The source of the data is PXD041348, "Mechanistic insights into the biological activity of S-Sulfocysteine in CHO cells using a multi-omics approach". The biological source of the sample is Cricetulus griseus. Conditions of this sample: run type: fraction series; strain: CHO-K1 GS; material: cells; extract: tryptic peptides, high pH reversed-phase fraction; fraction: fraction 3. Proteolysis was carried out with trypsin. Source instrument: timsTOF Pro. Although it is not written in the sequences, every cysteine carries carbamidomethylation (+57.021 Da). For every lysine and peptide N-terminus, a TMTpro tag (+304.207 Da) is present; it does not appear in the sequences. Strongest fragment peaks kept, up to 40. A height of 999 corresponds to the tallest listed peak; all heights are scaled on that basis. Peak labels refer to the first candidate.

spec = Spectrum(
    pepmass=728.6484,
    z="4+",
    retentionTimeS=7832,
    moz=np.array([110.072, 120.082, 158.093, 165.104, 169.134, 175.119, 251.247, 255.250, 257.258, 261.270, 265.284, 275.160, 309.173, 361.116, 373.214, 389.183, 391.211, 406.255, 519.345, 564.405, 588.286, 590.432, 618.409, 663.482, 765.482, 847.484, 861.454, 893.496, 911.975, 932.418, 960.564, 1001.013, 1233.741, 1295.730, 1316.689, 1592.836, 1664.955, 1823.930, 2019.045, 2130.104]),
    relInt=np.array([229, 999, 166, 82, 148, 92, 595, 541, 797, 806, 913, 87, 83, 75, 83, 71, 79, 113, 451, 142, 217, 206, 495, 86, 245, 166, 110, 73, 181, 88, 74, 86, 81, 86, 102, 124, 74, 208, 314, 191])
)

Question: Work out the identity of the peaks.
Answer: 175.12 y1+ | 588.29 y4+ | 932.42 y7+ | 1592.84 y10+ | 861.45 y11++ | 911.98 y12++ | 2019.05 y14+ | 406.26 b1+ | 519.35 b2+ | 618.41 b3+ | 765.48 b4+ | 158.09 y1-NH3+ | 1001.01 y14-H2O++ | 2130.10 y15-NH3+ | 110.07 imm(H) | 120.08 imm(F)

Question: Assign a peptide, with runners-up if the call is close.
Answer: TLVFQPVTELKDQTDFEHR (very high, 99%)

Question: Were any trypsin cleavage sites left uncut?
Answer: 1 skipped, after K11.

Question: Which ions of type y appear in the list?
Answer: y1, y4, y7, y10, y11, y12 and y14.

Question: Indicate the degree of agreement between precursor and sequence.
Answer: The expected m/z is 728.6507, making the error -3.1 ppm.